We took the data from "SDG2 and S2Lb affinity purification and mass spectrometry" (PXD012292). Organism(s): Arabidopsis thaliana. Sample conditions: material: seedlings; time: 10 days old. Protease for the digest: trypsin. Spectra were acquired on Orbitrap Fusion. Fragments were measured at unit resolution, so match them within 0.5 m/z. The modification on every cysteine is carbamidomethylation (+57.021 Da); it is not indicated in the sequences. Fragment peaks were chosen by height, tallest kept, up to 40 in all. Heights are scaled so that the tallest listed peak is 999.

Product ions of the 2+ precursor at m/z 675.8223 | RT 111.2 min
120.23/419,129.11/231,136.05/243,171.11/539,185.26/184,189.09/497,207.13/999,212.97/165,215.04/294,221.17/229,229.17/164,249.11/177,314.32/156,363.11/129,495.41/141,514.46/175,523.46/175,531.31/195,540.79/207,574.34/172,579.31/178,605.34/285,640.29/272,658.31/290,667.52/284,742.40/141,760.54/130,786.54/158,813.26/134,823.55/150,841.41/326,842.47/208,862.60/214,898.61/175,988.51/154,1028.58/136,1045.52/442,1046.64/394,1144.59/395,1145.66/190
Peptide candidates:
1. YPSFAQFFGVST (firm, 99%)
Modified residues: none; Chemical formula: C66H87N13O18; Intensity explained: 34%; Bonds covered: 4 of 11; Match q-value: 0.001; Measured neutral mass: 1349.630 Da; Order taken from the database: Y1-F7, S11-T12
Annotation: {"y2": 207.13, "y2-H2O": 189.09, "b9": 1045.52, "b10": 1144.59, "b7": 841.41, "b7 M+1": 842.47, "b10 M+1": 1145.66, "b8": 988.51, "b9-NH3": 1028.58, "y4": 363.11}